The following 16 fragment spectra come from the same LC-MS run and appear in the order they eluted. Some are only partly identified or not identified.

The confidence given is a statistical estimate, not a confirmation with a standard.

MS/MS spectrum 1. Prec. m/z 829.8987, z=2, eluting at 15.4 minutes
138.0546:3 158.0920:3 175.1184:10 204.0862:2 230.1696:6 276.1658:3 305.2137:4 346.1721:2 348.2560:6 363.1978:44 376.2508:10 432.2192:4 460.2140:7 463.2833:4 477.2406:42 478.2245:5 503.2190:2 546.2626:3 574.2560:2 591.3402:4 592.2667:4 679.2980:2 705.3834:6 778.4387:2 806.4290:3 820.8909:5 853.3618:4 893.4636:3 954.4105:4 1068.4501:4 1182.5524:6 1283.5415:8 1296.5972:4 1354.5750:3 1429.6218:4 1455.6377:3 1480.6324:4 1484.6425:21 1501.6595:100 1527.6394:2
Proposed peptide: [+304.2071]-ASQNTSSSN[+0.9840]NSTR
Probability correct: 0.75
Close rivals: [+304.2071]-ASQNTSSSNN[+0.9840]STR (prob. 0.25)
The peaks do not settle the modification site.
Peak identities for the leading candidate:
138.0546 3 n/a
158.0920 3 y1-NH3
175.1184 10 y1
204.0862 2 n/a
230.1696 6 n/a
276.1658 3 y2
305.2137 4 whole tag
346.1721 2 y3-NH3
348.2560 6 a1
363.1978 44 y3
376.2508 10 b1
432.2192 4 n/a
460.2140 7 y4-NH3
463.2833 4 b2
477.2406 42 y4
478.2245 5 n/a
503.2190 2 n/a
546.2626 3 n/a
574.2560 2 y5-H2O
591.3402 4 b3
592.2667 4 y5
679.2980 2 y6
705.3834 6 b4
778.4387 2 a5
806.4290 3 b5
820.8909 5 parent-H2O^2
853.3618 4 y8
893.4636 3 b6
954.4105 4 y9
1068.4501 4 y10
1182.5524 6 b9
1283.5415 8 y12
1296.5972 4 b10
1354.5750 3 n/a
1429.6218 4 n/a
1455.6377 3 n/a
1480.6324 4 n/a
1484.6425 21 n/a
1501.6595 100 n/a
1527.6394 2 n/a

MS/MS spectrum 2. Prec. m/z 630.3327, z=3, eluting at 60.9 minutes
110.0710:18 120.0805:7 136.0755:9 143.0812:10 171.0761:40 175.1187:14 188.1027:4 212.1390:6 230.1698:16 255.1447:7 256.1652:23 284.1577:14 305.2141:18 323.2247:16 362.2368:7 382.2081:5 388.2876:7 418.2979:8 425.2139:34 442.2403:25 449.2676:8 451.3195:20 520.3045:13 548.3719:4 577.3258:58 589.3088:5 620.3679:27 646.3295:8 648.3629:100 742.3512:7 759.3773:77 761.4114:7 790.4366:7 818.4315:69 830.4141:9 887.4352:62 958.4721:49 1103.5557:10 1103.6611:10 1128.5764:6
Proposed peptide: [+304.2071]-GSAGAP[+15.9949]GIAGAP[+15.9949]GFP[+15.9949]GPR
Probability correct: 0.75
Peak identities:
110.0710 18 n/a
120.0805 7 F immonium
136.0755 9 n/a
143.0812 10 int(P[+15.9949]G-CO)
171.0761 40 int(P[+15.9949]G)
175.1187 14 y1
188.1027 4 n/a
212.1390 6 n/a
230.1698 16 n/a
255.1447 7 y2-NH3
256.1652 23 n/a
284.1577 14 int(P[+15.9949]GI)
305.2141 18 whole tag
323.2247 16 n/a
362.2368 7 b1
382.2081 5 n/a
388.2876 7 n/a
418.2979 8 n/a
425.2139 34 y4-NH3
442.2403 25 y4
449.2676 8 b2
451.3195 20 n/a
520.3045 13 b3
548.3719 4 n/a
577.3258 58 b4
589.3088 5 y5
620.3679 27 a5
646.3295 8 y6
648.3629 100 b5
742.3512 7 y7-NH3
759.3773 77 y7
761.4114 7 b6
790.4366 7 a7
818.4315 69 b7
830.4141 9 y8
887.4352 62 y9
958.4721 49 y10
1103.5557 10 n/a
1103.6611 10 n/a
1128.5764 6 y12

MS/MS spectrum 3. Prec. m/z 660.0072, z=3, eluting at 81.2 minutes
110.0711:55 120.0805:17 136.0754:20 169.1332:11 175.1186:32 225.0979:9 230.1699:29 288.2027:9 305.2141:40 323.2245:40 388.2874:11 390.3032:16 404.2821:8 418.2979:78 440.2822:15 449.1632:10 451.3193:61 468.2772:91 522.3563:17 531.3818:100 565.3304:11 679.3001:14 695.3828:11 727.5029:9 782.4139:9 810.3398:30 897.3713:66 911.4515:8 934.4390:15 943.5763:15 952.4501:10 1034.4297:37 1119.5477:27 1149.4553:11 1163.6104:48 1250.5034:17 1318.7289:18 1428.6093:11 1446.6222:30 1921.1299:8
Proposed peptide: [+304.2071]-LIPVTDHSMNVC[+57.0215]MR via the M+1 peak
Probability correct: 0.99
Peak identities:
110.0711 55 H immonium
120.0805 17 n/a
136.0754 20 n/a
169.1332 11 n/a
175.1186 32 y1
225.0979 9 int(HS)
230.1699 29 n/a
288.2027 9 n/a
305.2141 40 whole tag
323.2245 40 n/a
388.2874 11 n/a
390.3032 16 a1
404.2821 8 n/a
418.2979 78 b1
440.2822 15 n/a
449.1632 10 y3-NH3
451.3193 61 n/a
468.2772 91 n/a
522.3563 17 n/a
531.3818 100 b2
565.3304 11 n/a
679.3001 14 y5
695.3828 11 n/a
727.5029 9 b4
782.4139 9 n/a
810.3398 30 y6
897.3713 66 y7
911.4515 8 n/a
934.4390 15 n/a
943.5763 15 b6
952.4501 10 n/a
1034.4297 37 y8
1119.5477 27 n/a
1149.4553 11 y9
1163.6104 48 n/a
1250.5034 17 y10
1318.7289 18 n/a
1428.6093 11 y12-H2O
1446.6222 30 y12
1921.1299 8 n/a

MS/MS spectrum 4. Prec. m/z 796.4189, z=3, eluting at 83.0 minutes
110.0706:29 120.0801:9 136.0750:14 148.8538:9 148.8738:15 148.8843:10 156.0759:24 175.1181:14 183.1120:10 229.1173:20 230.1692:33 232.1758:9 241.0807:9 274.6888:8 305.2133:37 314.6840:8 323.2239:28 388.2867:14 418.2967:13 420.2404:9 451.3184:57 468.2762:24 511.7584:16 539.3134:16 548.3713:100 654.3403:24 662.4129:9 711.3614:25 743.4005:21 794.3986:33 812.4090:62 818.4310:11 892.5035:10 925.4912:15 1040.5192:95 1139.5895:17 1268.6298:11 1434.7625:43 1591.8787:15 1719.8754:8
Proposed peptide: [+304.2071]-SFATSSHRNTEEEGPK[+304.2071] via the M+2 peak
Probability correct: 0.50
Peak identities:
110.0706 29 H immonium
120.0801 9 F immonium
136.0750 14 n/a
148.8538 9 n/a
148.8738 15 n/a
148.8843 10 n/a
156.0759 24 n/a
175.1181 14 n/a
183.1120 10 n/a
229.1173 20 n/a
230.1692 33 n/a
232.1758 9 n/a
241.0807 9 n/a
274.6888 8 y2^2
305.2133 37 whole tag
314.6840 8 n/a
323.2239 28 n/a
388.2867 14 n/a
418.2967 13 n/a
420.2404 9 n/a
451.3184 57 y1
468.2762 24 n/a
511.7584 16 b7^2
539.3134 16 b2
548.3713 100 y2
654.3403 24 n/a
662.4129 9 n/a
711.3614 25 n/a
743.4005 21 n/a
794.3986 33 y11^2
812.4090 62 n/a
818.4310 11 n/a
892.5035 10 n/a
925.4912 15 n/a
1040.5192 95 n/a
1139.5895 17 n/a
1268.6298 11 n/a
1434.7625 43 n/a
1591.8787 15 n/a
1719.8754 8 n/a

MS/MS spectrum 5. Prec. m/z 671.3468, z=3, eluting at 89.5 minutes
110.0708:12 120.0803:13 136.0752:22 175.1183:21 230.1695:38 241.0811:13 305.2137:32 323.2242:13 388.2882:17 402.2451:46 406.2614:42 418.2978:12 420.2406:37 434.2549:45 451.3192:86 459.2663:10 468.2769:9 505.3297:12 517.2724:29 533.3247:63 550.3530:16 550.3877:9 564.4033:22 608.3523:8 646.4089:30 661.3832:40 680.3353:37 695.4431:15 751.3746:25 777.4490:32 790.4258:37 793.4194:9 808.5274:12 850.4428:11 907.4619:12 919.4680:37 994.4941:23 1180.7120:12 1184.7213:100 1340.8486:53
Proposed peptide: [+304.2071]-DLQEEVSNLYN[+0.9840]NIR
Probability correct: 0.98
Peak identities:
110.0708 12 n/a
120.0803 13 n/a
136.0752 22 Y immonium
175.1183 21 y1
230.1695 38 n/a
241.0811 13 n/a
305.2137 32 whole tag
323.2242 13 n/a
388.2882 17 n/a
402.2451 46 y3
406.2614 42 n/a
418.2978 12 n/a
420.2406 37 b1
434.2549 45 n/a
451.3192 86 n/a
459.2663 10 n/a
468.2769 9 n/a
505.3297 12 a2
517.2724 29 y4
533.3247 63 b2
550.3530 16 n/a
550.3877 9 n/a
564.4033 22 n/a
608.3523 8 n/a
646.4089 30 n/a
661.3832 40 b3
680.3353 37 y5
695.4431 15 n/a
751.3746 25 n/a
777.4490 32 n/a
790.4258 37 b4
793.4194 9 y6
808.5274 12 n/a
850.4428 11 n/a
907.4619 12 y7
919.4680 37 b5
994.4941 23 y8
1180.7120 12 n/a
1184.7213 100 n/a
1340.8486 53 n/a

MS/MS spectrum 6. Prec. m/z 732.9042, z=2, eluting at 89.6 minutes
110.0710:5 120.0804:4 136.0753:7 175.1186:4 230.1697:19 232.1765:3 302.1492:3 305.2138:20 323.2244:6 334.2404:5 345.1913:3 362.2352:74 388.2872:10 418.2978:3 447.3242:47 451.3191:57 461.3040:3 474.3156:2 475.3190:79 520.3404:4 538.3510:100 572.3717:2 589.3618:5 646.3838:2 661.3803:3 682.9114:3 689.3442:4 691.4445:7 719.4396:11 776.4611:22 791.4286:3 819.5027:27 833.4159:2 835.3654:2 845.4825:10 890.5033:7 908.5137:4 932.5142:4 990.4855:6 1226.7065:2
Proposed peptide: [+304.2071]-GLPFGC[+47.9847]SK[+304.2071]
Probability correct: 0.90
Peak identities:
110.0710 5 n/a
120.0804 4 F immonium
136.0753 7 n/a
175.1186 4 n/a
230.1697 19 n/a
232.1765 3 n/a
302.1492 3 int(PFG)
305.2138 20 whole tag
323.2244 6 n/a
334.2404 5 a1
345.1913 3 n/a
362.2352 74 b1
388.2872 10 n/a
418.2978 3 n/a
447.3242 47 a2
451.3191 57 y1
461.3040 3 n/a
474.3156 2 n/a
475.3190 79 b2
520.3404 4 y2-H2O
538.3510 100 y2
572.3717 2 b3
589.3618 5 n/a
646.3838 2 n/a
661.3803 3 n/a
682.9114 3 n/a
689.3442 4 y3
691.4445 7 a4
719.4396 11 b4
776.4611 22 b5
791.4286 3 n/a
819.5027 27 n/a
833.4159 2 n/a
835.3654 2 n/a
845.4825 10 n/a
890.5033 7 n/a
908.5137 4 n/a
932.5142 4 n/a
990.4855 6 y6
1226.7065 2 n/a

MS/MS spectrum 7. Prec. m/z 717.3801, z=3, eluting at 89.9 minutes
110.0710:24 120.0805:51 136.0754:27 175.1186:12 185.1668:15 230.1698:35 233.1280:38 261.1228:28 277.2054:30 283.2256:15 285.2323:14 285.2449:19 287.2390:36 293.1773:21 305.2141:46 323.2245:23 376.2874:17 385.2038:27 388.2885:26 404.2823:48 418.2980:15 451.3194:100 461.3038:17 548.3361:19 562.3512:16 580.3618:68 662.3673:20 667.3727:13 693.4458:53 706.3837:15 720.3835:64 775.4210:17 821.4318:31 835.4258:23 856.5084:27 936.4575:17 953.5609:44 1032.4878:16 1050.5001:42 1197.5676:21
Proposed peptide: [+304.2071]-VGSGDTN[+0.9840]NFPYLEK[+304.2071]
Probability correct: 0.90
Close rivals: [+304.2071]-VGSGDTNN[+0.9840]FPYLEK[+304.2071] (prob. 0.05)
The peaks do not settle the modification site.
Peak identities for the leading candidate:
110.0710 24 n/a
120.0805 51 F immonium
136.0754 27 Y immonium
175.1186 12 n/a
185.1668 15 n/a
230.1698 35 n/a
233.1280 38 int(PY-CO)
261.1228 28 int(PY)
277.2054 30 n/a
283.2256 15 n/a
285.2323 14 n/a
285.2449 19 n/a
287.2390 36 n/a
293.1773 21 n/a
305.2141 46 whole tag
323.2245 23 n/a
376.2874 17 a1
385.2038 27 n/a
388.2885 26 n/a
404.2823 48 b1
418.2980 15 n/a
451.3194 100 y1
461.3038 17 b2
548.3361 19 b3
562.3512 16 y2-H2O
580.3618 68 y2
662.3673 20 n/a
667.3727 13 n/a
693.4458 53 y3
706.3837 15 n/a
720.3835 64 b5
775.4210 17 n/a
821.4318 31 b6
835.4258 23 n/a
856.5084 27 y4
936.4575 17 b7
953.5609 44 y5
1032.4878 16 b8-H2O
1050.5001 42 b8
1197.5676 21 b9

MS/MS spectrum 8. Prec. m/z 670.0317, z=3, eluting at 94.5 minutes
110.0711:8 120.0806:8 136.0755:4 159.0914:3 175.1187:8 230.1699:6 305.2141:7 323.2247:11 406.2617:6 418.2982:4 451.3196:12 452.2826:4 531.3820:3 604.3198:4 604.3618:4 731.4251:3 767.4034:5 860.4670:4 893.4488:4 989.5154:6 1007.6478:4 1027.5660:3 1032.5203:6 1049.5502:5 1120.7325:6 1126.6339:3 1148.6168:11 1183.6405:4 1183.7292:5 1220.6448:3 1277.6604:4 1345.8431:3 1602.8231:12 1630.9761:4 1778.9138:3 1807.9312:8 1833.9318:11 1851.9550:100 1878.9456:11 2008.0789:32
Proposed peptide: [+304.2071]-TPVEEVPAAIAPFQGR with a sodium ion in place of a proton (+21.982 Da); the site is not settled
Probability correct: 0.40
Peak identities:
110.0711 8 n/a
120.0806 8 F immonium
136.0755 4 n/a
159.0914 3 n/a
175.1187 8 y1
230.1699 6 n/a
305.2141 7 whole tag
323.2247 11 n/a
406.2617 6 b1
418.2982 4 n/a
451.3196 12 n/a
452.2826 4 n/a
531.3820 3 n/a
604.3198 4 y5
604.3618 4 n/a
731.4251 3 b4
767.4034 5 n/a
860.4670 4 n/a
893.4488 4 n/a
989.5154 6 n/a
1007.6478 4 n/a
1027.5660 3 y10
1032.5203 6 n/a
1049.5502 5 n/a
1120.7325 6 n/a
1126.6339 3 y11
1148.6168 11 n/a
1183.6405 4 n/a
1183.7292 5 n/a
1220.6448 3 b9
1277.6604 4 y12
1345.8431 3 n/a
1602.8231 12 y15
1630.9761 4 n/a
1778.9138 3 n/a
1807.9312 8 n/a
1833.9318 11 n/a
1851.9550 100 n/a
1878.9456 11 n/a
2008.0789 32 parent

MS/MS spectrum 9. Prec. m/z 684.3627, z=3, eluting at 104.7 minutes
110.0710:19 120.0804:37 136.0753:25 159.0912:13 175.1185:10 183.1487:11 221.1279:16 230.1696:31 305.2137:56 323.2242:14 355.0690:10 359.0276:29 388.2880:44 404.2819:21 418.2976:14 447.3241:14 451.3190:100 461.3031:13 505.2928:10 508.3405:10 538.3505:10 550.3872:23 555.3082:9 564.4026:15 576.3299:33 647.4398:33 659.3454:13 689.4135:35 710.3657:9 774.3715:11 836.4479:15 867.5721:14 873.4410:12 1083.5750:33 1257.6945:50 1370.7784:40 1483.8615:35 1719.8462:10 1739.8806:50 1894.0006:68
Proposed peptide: [+304.2071]-AEALM[+15.9949]MPLVDQLENR via the M+1 peak
Probability correct: 0.98
Peak identities:
110.0710 19 n/a
120.0804 37 n/a
136.0753 25 n/a
159.0912 13 n/a
175.1185 10 y1
183.1487 11 n/a
221.1279 16 n/a
230.1696 31 n/a
305.2137 56 whole tag
323.2242 14 n/a
355.0690 10 n/a
359.0276 29 n/a
388.2880 44 n/a
404.2819 21 n/a
418.2976 14 n/a
447.3241 14 n/a
451.3190 100 n/a
461.3031 13 n/a
505.2928 10 b2
508.3405 10 n/a
538.3505 10 n/a
550.3872 23 n/a
555.3082 9 n/a
564.4026 15 n/a
576.3299 33 b3
647.4398 33 n/a
659.3454 13 y5
689.4135 35 b4
710.3657 9 n/a
774.3715 11 y6
836.4479 15 b5
867.5721 14 n/a
873.4410 12 y7
1083.5750 33 y9
1257.6945 50 n/a
1370.7784 40 n/a
1483.8615 35 n/a
1719.8462 10 n/a
1739.8806 50 n/a
1894.0006 68 n/a

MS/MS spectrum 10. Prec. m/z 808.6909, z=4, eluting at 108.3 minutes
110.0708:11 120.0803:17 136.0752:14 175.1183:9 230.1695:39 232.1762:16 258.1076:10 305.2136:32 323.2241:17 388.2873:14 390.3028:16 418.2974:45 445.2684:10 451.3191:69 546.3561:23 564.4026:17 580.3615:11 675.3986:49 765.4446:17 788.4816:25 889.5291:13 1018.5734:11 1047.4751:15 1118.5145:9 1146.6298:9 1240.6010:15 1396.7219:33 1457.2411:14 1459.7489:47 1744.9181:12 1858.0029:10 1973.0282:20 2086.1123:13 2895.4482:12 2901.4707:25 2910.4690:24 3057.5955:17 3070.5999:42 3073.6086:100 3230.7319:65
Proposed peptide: [+304.2071]-IQEITEQLDITTSEYEK[+304.2071]EK[+304.2071] + a sodium ion in place of a proton (+21.982 Da) (site open)
Probability correct: 0.90
Peak identities:
110.0708 11 n/a
120.0803 17 n/a
136.0752 14 Y immonium
175.1183 9 n/a
230.1695 39 n/a
232.1762 16 n/a
258.1076 10 n/a
305.2136 32 whole tag
323.2241 17 n/a
388.2873 14 n/a
390.3028 16 a1
418.2974 45 b1
445.2684 10 n/a
451.3191 69 y1
546.3561 23 b2
564.4026 17 n/a
580.3615 11 y2
675.3986 49 b3
765.4446 17 n/a
788.4816 25 b4
889.5291 13 b5
1018.5734 11 b6
1047.4751 15 n/a
1118.5145 9 n/a
1146.6298 9 b7
1240.6010 15 n/a
1396.7219 33 n/a
1457.2411 14 n/a
1459.7489 47 n/a
1744.9181 12 y9
1858.0029 10 y10
1973.0282 20 y11
2086.1123 13 y12
2895.4482 12 n/a
2901.4707 25 n/a
2910.4690 24 n/a
3057.5955 17 n/a
3070.5999 42 n/a
3073.6086 100 n/a
3230.7319 65 n/a

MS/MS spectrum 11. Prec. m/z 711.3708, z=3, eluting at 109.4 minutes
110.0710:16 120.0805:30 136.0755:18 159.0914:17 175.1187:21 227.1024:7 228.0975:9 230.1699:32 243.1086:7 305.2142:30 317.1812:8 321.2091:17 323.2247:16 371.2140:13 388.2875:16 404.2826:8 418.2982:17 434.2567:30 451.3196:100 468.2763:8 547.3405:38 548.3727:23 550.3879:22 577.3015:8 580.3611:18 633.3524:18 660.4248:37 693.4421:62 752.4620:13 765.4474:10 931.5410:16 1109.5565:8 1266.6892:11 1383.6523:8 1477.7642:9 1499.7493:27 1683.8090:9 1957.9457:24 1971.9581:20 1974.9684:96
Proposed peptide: [+304.2071]-VNDVPEEFLYNPLTR with a sodium ion in place of a proton (+21.982 Da) (unlocalised)
Probability correct: 0.40
Peak identities:
110.0710 16 n/a
120.0805 30 F immonium
136.0755 18 Y immonium
159.0914 17 n/a
175.1187 21 y1
227.1024 7 n/a
228.0975 9 n/a
230.1699 32 n/a
243.1086 7 n/a
305.2142 30 whole tag
317.1812 8 n/a
321.2091 17 n/a
323.2247 16 n/a
371.2140 13 n/a
388.2875 16 n/a
404.2826 8 b1
418.2982 17 n/a
434.2567 30 n/a
451.3196 100 n/a
468.2763 8 n/a
547.3405 38 n/a
548.3727 23 n/a
550.3879 22 n/a
577.3015 8 n/a
580.3611 18 n/a
633.3524 18 b3
660.4248 37 n/a
693.4421 62 n/a
752.4620 13 n/a
765.4474 10 n/a
931.5410 16 n/a
1109.5565 8 n/a
1266.6892 11 n/a
1383.6523 8 y11-NH3
1477.7642 9 n/a
1499.7493 27 y12
1683.8090 9 n/a
1957.9457 24 n/a
1971.9581 20 n/a
1974.9684 96 n/a

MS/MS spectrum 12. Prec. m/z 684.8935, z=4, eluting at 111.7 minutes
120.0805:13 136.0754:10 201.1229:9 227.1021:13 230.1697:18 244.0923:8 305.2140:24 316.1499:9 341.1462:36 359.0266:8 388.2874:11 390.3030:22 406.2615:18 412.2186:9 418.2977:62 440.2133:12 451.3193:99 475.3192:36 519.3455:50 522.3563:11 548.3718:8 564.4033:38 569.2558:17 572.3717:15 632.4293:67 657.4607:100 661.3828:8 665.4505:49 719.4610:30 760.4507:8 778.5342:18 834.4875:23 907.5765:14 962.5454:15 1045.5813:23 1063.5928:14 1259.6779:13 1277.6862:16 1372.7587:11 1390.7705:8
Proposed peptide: [+304.2071]-TILSN[+0.9840]QTVDIPENVEITLK[+304.2071]
Probability correct: 0.99
Peak identities:
120.0805 13 n/a
136.0754 10 n/a
201.1229 9 int(LS)
227.1021 13 int(PE)
230.1697 18 n/a
244.0923 8 int(N[+0.9840]Q)
305.2140 24 whole tag
316.1499 9 int(LSN[+0.9840])
341.1462 36 int(PEN)
359.0266 8 n/a
388.2874 11 n/a
390.3030 22 n/a
406.2615 18 b1
412.2186 9 n/a
418.2977 62 n/a
440.2133 12 int(PENV)
451.3193 99 y1
475.3192 36 n/a
519.3455 50 b2
522.3563 11 n/a
548.3718 8 n/a
564.4033 38 y2
569.2558 17 int(PENVE)
572.3717 15 n/a
632.4293 67 b3
657.4607 100 n/a
661.3828 8 n/a
665.4505 49 y3
719.4610 30 b4
760.4507 8 n/a
778.5342 18 y4
834.4875 23 b5
907.5765 14 y5
962.5454 15 b6
1045.5813 23 b7-H2O
1063.5928 14 b7
1259.6779 13 b9-H2O
1277.6862 16 b9
1372.7587 11 b10-H2O
1390.7705 8 b10

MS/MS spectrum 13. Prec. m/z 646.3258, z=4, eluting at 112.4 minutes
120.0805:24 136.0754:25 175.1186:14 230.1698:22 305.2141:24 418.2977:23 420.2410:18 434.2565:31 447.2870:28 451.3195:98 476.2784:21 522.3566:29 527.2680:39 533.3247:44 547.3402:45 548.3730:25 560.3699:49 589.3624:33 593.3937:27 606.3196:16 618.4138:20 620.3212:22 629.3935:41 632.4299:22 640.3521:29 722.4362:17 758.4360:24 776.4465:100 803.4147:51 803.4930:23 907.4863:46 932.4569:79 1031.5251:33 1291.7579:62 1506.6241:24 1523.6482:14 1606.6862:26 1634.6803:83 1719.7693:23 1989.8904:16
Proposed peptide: [+304.2071]-EADESLNFEEQILEAAK[+304.2071] and a calcium ion in place of two protons (+37.947 Da), position not fixed by the fragments
Probability correct: 0.90
Peak identities:
120.0805 24 F immonium
136.0754 25 n/a
175.1186 14 n/a
230.1698 22 n/a
305.2141 24 whole tag
418.2977 23 n/a
420.2410 18 n/a
434.2565 31 b1
447.2870 28 n/a
451.3195 98 y1
476.2784 21 n/a
522.3566 29 y2
527.2680 39 n/a
533.3247 44 n/a
547.3402 45 n/a
548.3730 25 n/a
560.3699 49 n/a
589.3624 33 n/a
593.3937 27 y3
606.3196 16 n/a
618.4138 20 n/a
620.3212 22 b3
629.3935 41 n/a
632.4299 22 n/a
640.3521 29 n/a
722.4362 17 y4
758.4360 24 n/a
776.4465 100 n/a
803.4147 51 n/a
803.4930 23 n/a
907.4863 46 n/a
932.4569 79 n/a
1031.5251 33 n/a
1291.7579 62 n/a
1506.6241 24 b10
1523.6482 14 n/a
1606.6862 26 a11
1634.6803 83 b11
1719.7693 23 n/a
1989.8904 16 b14

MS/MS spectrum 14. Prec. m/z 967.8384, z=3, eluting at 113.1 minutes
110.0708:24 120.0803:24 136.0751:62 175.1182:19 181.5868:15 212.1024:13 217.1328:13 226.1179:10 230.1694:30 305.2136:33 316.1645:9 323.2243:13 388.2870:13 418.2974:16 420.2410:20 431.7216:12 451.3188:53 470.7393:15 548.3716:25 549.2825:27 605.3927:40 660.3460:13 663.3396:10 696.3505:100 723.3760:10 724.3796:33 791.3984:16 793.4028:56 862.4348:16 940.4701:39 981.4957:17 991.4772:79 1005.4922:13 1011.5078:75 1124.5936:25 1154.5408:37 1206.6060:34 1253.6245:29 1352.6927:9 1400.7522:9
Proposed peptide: [+304.2071]-DEFPFALEVQTLPQTC[+57.0215]DGPK[+304.2071] via the M+1 peak
Probability correct: 0.99
Peak identities:
110.0708 24 n/a
120.0803 24 F immonium
136.0751 62 n/a
175.1182 19 n/a
181.5868 15 n/a
212.1024 13 n/a
217.1328 13 n/a
226.1179 10 int(PQ)
230.1694 30 n/a
305.2136 33 whole tag
316.1645 9 int(PFA)
323.2243 13 n/a
388.2870 13 n/a
418.2974 16 n/a
420.2410 20 b1
431.7216 12 y5-H2O^2
451.3188 53 y1
470.7393 15 n/a
548.3716 25 y2
549.2825 27 b2
605.3927 40 y3
660.3460 13 y9^2
663.3396 10 n/a
696.3505 100 b3
723.3760 10 n/a
724.3796 33 n/a
791.3984 16 n/a
793.4028 56 b4
862.4348 16 y5-H2O
940.4701 39 b5
981.4957 17 y6
991.4772 79 n/a
1005.4922 13 n/a
1011.5078 75 b6
1124.5936 25 b7
1154.5408 37 n/a
1206.6060 34 y8
1253.6245 29 b8
1352.6927 9 b9
1400.7522 9 n/a

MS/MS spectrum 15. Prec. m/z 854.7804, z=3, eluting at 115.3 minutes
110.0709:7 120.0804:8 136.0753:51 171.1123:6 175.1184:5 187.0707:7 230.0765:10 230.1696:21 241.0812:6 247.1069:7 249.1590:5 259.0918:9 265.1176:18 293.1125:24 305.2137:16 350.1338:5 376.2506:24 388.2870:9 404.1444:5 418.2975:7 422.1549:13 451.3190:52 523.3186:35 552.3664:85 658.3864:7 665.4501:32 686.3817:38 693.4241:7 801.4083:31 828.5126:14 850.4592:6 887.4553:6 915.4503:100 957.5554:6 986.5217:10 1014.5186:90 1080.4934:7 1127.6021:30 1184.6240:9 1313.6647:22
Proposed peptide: [+304.2071]-AFYN[+0.9840]NVLGEYEEYITK[+304.2071]
Probability correct: 0.98
Peak identities:
110.0709 7 n/a
120.0804 8 F immonium
136.0753 51 Y immonium
171.1123 6 int(LG)
175.1184 5 n/a
187.0707 7 int(GE)
230.0765 10 int(N[+0.9840]N)
230.1696 21 n/a
241.0812 6 int(EE-H2O)
247.1069 7 n/a
249.1590 5 n/a
259.0918 9 int(EE)
265.1176 18 int(EY-CO)
293.1125 24 int(EY)
305.2137 16 whole tag
350.1338 5 int(GEY)
376.2506 24 b1
388.2870 9 n/a
404.1444 5 int(EYE-H2O)
418.2975 7 n/a
422.1549 13 int(EYE)
451.3190 52 y1
523.3186 35 b2
552.3664 85 y2
658.3864 7 a3
665.4501 32 y3
686.3817 38 b3
693.4241 7 n/a
801.4083 31 b4
828.5126 14 y4
850.4592 6 n/a
887.4553 6 a5
915.4503 100 b5
957.5554 6 y5
986.5217 10 a6
1014.5186 90 b6
1080.4934 7 n/a
1127.6021 30 b7
1184.6240 9 b8
1313.6647 22 b9

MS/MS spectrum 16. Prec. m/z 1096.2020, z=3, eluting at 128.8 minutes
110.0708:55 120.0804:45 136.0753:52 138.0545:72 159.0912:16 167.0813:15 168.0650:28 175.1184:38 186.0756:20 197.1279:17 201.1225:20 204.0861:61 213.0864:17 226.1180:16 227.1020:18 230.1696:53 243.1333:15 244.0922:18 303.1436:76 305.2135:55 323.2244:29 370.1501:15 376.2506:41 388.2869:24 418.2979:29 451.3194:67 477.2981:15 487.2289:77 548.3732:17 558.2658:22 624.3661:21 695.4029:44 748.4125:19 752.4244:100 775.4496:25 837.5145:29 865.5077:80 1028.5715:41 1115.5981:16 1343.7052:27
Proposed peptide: [+304.2071]-ATFAGLYSLDMGEEGDQAIAEALAAPSHF
Probability correct: 0.90
Peak identities:
110.0708 55 H immonium
120.0804 45 F immonium
136.0753 52 Y immonium
138.0545 72 n/a
159.0912 16 n/a
167.0813 15 n/a
168.0650 28 n/a
175.1184 38 n/a
186.0756 20 n/a
197.1279 17 n/a
201.1225 20 int(SL)
204.0861 61 n/a
213.0864 17 n/a
226.1180 16 n/a
227.1020 18 n/a
230.1696 53 n/a
243.1333 15 n/a
244.0922 18 int(DQ)
303.1436 76 y2
305.2135 55 whole tag
323.2244 29 n/a
370.1501 15 n/a
376.2506 41 b1
388.2869 24 n/a
418.2979 29 n/a
451.3194 67 n/a
477.2981 15 b2
487.2289 77 y4
548.3732 17 n/a
558.2658 22 y5
624.3661 21 b3
695.4029 44 b4
748.4125 19 n/a
752.4244 100 b5
775.4496 25 n/a
837.5145 29 a6
865.5077 80 b6
1028.5715 41 b7
1115.5981 16 b8
1343.7052 27 b10

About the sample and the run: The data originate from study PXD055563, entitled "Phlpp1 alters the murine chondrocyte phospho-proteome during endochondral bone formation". The biological source of the sample is Mus musculus. Conditions of this sample: material: chondrocytes; extract: total protein (unenriched); fraction: 01. Proteins were digested with trypsin. Acquisition instrument: Orbitrap Fusion Lumos.